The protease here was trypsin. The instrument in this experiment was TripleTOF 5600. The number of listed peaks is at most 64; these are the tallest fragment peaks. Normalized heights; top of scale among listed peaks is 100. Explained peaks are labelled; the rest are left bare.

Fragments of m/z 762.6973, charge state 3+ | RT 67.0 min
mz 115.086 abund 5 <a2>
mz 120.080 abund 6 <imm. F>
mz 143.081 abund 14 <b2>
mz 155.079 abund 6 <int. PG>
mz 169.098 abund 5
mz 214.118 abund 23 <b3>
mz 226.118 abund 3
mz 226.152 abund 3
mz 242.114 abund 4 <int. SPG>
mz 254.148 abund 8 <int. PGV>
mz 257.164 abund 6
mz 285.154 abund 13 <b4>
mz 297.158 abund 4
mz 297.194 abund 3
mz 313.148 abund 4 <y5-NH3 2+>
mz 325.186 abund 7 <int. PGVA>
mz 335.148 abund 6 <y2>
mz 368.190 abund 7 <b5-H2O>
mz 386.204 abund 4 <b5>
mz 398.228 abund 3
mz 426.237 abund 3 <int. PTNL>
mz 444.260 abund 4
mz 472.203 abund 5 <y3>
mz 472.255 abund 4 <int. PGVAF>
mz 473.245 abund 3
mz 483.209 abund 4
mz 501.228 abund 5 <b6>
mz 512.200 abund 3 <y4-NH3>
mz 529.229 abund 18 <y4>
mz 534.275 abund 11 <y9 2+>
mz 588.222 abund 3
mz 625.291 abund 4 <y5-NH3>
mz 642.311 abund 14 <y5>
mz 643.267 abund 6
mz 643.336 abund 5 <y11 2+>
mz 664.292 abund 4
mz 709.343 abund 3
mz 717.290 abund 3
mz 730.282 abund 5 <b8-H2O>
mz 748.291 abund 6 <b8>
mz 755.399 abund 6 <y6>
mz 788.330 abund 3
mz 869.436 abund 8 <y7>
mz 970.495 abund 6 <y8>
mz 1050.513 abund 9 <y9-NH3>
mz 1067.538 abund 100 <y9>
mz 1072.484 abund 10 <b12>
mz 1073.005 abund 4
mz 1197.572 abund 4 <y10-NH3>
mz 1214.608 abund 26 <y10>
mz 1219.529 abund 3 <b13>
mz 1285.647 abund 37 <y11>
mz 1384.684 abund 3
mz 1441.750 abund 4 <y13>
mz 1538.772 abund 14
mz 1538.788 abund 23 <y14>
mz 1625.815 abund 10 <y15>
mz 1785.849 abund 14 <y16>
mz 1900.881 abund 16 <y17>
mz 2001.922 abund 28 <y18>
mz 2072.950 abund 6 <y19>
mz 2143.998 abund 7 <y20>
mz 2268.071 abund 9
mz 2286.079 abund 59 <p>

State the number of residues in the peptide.
Length: 22 residues.

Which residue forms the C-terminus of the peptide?
Arginine (R)

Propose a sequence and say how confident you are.
AAAATDC(cam)SPGVAFPTNLLGHC(cam)R (confidence 0.99)

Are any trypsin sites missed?
No.

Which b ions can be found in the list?
b2, b3, b4, b5, b6, b8, b12 and b13.